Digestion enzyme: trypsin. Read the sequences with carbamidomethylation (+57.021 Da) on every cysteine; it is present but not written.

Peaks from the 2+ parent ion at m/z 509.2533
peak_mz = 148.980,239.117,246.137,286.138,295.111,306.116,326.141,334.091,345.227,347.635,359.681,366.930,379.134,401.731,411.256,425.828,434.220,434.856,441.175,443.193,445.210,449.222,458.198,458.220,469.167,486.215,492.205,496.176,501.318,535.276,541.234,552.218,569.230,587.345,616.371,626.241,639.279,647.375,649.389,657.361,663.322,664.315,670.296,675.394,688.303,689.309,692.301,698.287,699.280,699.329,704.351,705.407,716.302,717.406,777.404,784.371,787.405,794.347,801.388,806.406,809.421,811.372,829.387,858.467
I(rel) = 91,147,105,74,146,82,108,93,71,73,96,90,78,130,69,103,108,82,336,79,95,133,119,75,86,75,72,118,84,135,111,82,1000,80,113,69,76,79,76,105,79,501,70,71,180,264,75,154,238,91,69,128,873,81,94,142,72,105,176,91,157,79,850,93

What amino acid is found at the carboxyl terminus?
A (alanine).

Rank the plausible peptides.
THSDQFLVA [0.98]

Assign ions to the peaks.
b2 at 239.117 | b3 at 326.141 | b4 at 441.175 | b5 at 569.230 | a6 at 688.303 | b6-H2O at 698.287 | b6-NH3 at 699.280 | b6 at 716.302 | a7 at 801.388 | b7-H2O at 811.372 | b7 at 829.387

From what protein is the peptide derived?
ATP synthase F(1) complex subunit gamma, mitochondrial (ATP5F1C, P36542), residues 144 to 152.

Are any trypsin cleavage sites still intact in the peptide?
No missed cleavages.